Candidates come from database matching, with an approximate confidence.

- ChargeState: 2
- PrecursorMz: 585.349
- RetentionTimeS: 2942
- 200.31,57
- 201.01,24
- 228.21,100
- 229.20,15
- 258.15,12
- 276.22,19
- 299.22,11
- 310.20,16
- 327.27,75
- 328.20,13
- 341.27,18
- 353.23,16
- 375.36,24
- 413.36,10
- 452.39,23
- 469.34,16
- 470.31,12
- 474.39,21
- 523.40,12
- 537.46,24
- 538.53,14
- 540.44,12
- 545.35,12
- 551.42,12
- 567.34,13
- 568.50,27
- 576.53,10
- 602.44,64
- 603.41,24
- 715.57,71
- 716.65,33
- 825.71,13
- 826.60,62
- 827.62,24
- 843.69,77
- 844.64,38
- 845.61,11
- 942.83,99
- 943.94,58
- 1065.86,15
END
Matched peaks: b2 (228.21), y9 (942.83), y8 (843.69), b3 (327.27), y7 (715.57), y6 (602.44), y8-NH3 (826.60), y9+i (943.94), a2 (200.31), y8+i (844.64), y7+i (716.65), b5 (568.50), y6+i (603.41), y8-NH3+i (827.62), y3 (375.36), y4 (474.39), y2 (276.22), b3-NH3 (310.20), b5-NH3 (551.42), y5 (545.35), a5 (540.44), a3 (299.22), y8-H2O^2 (413.36), precursor-H2O^2 (576.53)
Shortlist: {"NLVQLGAVVEK": "secure, 99%"}
PTMs: none
Intensity explained: 79%
Cleavages seen: 8 of 10
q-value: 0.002
Neutral mass: 1168.683 Da
Peptide ends: one end was not made by the enzyme
Order not fixed by the main ion series: N1-L2, E10-K11

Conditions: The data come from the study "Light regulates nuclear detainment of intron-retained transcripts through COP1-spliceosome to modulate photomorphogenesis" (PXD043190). Sample origin: Arabidopsis thaliana. Digest: trypsin. Which instrument and fragmentation? Orbitrap Fusion and HCD. Fragment m/z values are accurate only to about 0.5.